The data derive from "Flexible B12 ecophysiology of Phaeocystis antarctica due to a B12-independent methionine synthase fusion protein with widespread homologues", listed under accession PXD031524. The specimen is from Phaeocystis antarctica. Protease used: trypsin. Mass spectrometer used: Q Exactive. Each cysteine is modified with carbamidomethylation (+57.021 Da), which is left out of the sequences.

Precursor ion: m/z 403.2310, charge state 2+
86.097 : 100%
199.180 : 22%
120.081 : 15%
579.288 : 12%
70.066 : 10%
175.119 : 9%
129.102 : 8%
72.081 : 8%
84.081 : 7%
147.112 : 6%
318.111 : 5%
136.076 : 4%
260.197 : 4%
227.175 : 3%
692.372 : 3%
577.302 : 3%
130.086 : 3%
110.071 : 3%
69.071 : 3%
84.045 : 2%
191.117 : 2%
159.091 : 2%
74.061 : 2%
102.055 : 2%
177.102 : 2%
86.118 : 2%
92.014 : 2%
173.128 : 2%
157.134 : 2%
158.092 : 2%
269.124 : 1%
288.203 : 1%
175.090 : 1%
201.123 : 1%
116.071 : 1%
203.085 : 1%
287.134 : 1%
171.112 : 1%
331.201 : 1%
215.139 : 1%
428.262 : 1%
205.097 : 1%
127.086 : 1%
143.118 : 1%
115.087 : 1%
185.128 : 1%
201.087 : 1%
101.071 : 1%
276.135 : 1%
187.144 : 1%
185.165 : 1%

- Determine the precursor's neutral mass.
  804.447 Da; that is (m/z − 1.00728) times 2.

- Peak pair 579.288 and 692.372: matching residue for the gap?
  The spacing comes out at 113.084. That corresponds to leucine or isoleucine (L/I), residue mass 113.084.

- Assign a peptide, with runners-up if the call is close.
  {"ILGFAER": 0.85}

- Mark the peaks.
  y1	175.12
y5	579.29
y6	692.37
b2	227.18
y1-NH3	158.09
y2-NH3	287.13
a2	199.18
int. LG-CO	143.12
int. LG	171.11
int. GF-CO	177.10
int. AE	201.09
int. GF	205.10
int. GFA	276.14
immonium E-H2O	84.05
immonium L/I	86.10
immonium E	102.06
immonium F	120.08

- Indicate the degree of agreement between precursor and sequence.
  Taking 403.2320 as the calculated m/z, the error equals -2.4 ppm.